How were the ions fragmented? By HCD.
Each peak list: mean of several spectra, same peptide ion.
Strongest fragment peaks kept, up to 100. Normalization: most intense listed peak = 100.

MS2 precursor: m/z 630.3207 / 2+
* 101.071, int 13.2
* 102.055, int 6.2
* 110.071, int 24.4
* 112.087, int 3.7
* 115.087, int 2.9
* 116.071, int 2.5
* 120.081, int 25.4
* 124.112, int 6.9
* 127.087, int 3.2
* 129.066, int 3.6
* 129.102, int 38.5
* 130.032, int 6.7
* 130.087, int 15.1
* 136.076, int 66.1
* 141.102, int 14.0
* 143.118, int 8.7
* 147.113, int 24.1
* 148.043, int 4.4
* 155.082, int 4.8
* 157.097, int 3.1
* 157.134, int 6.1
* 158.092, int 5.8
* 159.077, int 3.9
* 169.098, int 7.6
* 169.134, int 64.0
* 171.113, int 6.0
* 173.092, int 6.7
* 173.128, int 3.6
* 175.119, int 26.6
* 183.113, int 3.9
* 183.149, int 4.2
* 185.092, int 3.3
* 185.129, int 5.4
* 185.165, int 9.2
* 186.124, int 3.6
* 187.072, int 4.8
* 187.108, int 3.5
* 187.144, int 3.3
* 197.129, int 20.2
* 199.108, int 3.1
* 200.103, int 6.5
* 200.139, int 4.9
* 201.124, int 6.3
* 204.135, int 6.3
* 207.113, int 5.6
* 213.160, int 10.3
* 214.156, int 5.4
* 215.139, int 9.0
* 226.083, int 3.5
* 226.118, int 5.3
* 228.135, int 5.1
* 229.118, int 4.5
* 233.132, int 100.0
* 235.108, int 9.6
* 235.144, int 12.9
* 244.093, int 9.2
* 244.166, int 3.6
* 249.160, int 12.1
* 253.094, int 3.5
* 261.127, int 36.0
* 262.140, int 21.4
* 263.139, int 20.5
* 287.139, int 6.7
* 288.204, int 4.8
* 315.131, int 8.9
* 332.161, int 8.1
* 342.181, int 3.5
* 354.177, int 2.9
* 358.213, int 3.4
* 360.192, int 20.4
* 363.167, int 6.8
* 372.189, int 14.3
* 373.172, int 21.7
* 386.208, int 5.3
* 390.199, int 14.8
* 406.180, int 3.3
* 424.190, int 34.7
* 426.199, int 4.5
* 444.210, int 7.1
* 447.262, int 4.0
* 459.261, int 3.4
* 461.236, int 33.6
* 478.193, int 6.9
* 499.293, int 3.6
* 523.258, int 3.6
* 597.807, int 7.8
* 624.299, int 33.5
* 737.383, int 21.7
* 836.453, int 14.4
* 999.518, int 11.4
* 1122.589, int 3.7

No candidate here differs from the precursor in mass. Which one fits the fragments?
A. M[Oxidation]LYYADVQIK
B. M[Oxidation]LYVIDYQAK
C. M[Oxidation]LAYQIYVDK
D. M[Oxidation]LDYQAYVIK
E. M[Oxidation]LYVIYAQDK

Answer: E
Matched b and y ions: 5 for A, 8 for B, 5 for C, 3 for D and 11 for E.

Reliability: near certain
Interpreted peaks: y1 at 147.11, y2 at 262.14, y3 at 390.20, y4 at 461.24, y5 at 624.30, y6 at 737.38, y7 at 836.45, y8 at 999.52, b2 at 261.13, b3 at 424.19, b4 at 523.26, y1-H2O at 129.10, y1-NH3 at 130.09, y3-H2O at 372.19, y3-NH3 at 373.17, y4-NH3 at 444.21, y6-H2O²⁺ at 360.19, b2-CH4SO at 197.13, b3-H2O at 406.18, b4-CH4SO at 459.26, a2 at 233.13, VI-CO internal at 185.17, AQ internal at 200.10, YA-CO internal at 207.11, VI internal at 213.16, YA internal at 235.11, YV-CO internal at 235.14, QD internal at 244.09, YV internal at 263.14, AQD internal at 315.13, YAQ internal at 363.17, VIYA internal at 447.26, YAQD internal at 478.19, immonium Q at 101.07, immonium Y at 136.08